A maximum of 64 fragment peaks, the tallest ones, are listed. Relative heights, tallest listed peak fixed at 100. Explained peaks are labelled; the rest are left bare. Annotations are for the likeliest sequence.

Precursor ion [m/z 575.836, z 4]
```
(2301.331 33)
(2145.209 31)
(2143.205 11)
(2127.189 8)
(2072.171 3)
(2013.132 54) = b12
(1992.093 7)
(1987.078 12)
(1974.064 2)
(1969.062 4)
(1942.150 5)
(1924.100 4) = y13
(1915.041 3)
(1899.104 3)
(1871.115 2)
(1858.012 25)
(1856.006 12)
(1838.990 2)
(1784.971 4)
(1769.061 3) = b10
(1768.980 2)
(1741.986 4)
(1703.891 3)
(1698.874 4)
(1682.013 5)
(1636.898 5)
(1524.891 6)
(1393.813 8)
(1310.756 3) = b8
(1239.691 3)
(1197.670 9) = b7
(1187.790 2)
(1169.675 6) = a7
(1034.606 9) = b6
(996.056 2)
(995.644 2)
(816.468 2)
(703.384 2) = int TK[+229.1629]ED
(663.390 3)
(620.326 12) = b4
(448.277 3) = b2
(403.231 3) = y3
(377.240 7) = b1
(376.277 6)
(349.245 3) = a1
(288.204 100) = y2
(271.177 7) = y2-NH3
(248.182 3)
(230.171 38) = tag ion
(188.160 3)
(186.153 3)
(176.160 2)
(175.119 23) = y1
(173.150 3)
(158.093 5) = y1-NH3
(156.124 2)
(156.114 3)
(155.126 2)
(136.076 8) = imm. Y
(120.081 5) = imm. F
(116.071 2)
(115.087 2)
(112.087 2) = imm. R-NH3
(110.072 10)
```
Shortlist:
  [+229.1629]-FAGDK[+229.1629]GYLTK[+229.1629]EDLR, 0.99
PTMs: a TMT 6/10/11-plex tag on the N-terminus, a TMT 6/10/11-plex tag on K5 and a TMT 6/10/11-plex tag on K10
Molecular formula: C96[13C]12H173N22[15N]3O29
Share of listed intensity explained: 54%
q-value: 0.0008

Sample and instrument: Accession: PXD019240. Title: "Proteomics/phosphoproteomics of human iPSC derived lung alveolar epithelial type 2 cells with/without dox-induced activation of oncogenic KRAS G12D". The sample under study is from Homo sapiens. Sample details: strain: iPSC line with NKX2-1 GFP and SFTPC tdTomato reporters; material: iPSC-derived alveolar epithelial type 2 cells; genotype: doxycycline-inducible KRAS G12D in AAVS1; extract: whole proteome; tmt mix: doxycycline vs vehicle. Enzymatic digestion was performed using trypsin. Instrument for these spectra: Q Exactive HF-X. Charge deconvolution was applied to those fragments whose charge was readable.